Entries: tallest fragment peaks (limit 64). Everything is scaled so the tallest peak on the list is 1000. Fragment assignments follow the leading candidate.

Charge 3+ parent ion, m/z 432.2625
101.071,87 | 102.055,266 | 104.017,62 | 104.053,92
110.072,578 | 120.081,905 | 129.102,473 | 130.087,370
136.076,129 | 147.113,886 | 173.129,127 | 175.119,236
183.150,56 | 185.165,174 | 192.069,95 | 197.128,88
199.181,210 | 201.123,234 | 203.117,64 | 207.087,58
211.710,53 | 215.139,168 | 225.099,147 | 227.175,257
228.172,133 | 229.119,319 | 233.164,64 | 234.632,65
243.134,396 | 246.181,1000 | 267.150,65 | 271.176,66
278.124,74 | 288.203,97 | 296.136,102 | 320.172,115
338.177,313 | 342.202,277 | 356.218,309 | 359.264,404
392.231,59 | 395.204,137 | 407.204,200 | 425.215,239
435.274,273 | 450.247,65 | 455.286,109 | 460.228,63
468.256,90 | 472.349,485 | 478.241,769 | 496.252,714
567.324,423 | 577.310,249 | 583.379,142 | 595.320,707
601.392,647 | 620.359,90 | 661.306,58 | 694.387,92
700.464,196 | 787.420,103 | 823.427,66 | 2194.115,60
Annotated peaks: 147.113 y1+, 246.181 y2+, 359.264 y3+, 472.349 y4+, 601.392 y5+, 700.464 y6+, 201.123 b2+, 425.215 b4+, 496.252 b5+, 595.320 b6+, 694.387 b7+, 823.427 b8+, 129.102 y1-H2O+, 130.087 y1-NH3+, 228.172 y2-H2O+, 583.379 y5-H2O+, 320.172 b3-H2O+, 407.204 b4-H2O+, 478.241 b5-H2O+, 577.310 b6-H2O+, 173.129 a2+, 468.256 a5+, 567.324 a6+, 199.181 II-CO internal, 207.087 HS-H2O internal, 215.139 EI-CO internal, 225.099 HS internal, 227.175 II internal, 229.119 VE internal, 243.134 EI internal, 278.124 HSA-H2O internal, 296.136 HSA internal, 342.202 VEI internal, 356.218 EII internal, 395.204 HSAV internal, 455.286 VEII internal, 102.055 E immonium, 110.072 H immonium
Proposed sequence: SLHSAVVEIIVK (firm, 99%)
Modifications: none
Molecular formula: C59H103N15O17
Monoisotopic mass: 1293.7656 Da
Mass error: +0.0 ppm
Bonds covered: 9 of 11
Protein match: Iron-sulfur cluster assembly protein SufB (sufB, O32162)
Protein's organism: Bacillus subtilis
Neutral mass: 1293.766 Da
Order taken from the database: S1-L2, H3-S4

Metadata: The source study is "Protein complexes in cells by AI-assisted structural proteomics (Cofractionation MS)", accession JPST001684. Origin (species): Bacillus subtilis subsp. subtilis str. 168. Recorded for this sample: strain: 168. Enzyme: trypsin. Spectrometer: Q Exactive.